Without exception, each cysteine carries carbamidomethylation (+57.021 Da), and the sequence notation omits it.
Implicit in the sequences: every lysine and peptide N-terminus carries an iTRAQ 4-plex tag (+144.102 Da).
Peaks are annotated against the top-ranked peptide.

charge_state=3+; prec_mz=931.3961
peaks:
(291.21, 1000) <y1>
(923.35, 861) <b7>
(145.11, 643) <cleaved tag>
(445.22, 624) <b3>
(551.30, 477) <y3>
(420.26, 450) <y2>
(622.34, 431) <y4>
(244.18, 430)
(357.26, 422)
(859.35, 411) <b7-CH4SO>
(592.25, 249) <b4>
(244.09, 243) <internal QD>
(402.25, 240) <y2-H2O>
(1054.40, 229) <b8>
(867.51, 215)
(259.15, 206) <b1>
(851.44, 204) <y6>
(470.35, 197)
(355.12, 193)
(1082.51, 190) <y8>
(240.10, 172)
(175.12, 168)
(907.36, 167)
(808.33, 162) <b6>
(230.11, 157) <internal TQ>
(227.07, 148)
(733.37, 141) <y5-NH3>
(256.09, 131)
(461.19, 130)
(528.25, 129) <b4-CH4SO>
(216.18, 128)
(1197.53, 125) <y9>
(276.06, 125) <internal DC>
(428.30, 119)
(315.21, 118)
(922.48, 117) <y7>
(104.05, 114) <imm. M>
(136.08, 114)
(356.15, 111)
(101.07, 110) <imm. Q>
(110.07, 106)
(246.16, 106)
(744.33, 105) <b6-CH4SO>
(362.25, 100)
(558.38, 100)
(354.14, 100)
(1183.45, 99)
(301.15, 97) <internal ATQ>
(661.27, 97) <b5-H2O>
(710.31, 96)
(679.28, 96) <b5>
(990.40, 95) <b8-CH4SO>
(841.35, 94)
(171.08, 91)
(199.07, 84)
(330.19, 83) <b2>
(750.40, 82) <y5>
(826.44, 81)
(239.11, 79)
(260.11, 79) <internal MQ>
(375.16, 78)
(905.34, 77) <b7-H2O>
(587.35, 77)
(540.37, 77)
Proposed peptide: NADM[Oxidation]SEDMQQDAVDCATQAMEK, probability 0.99
Modified residues: oxidation on M4 | Chemical formula: C103[13C]6H178N30[15N]2O45S4 | Calculated mass: 2791.1649 Da | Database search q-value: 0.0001 | Source protein: Dynein light chain 2, cytoplasmic (Dynll2, Q9D0M5) | Residues: 10-31

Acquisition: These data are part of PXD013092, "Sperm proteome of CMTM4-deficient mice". Taxon: Mus musculus. Sample conditions: material: sperm; itraq mix: Cmtm4 knockout and wild type. Digested with trypsin. MS instrument: Q Exactive.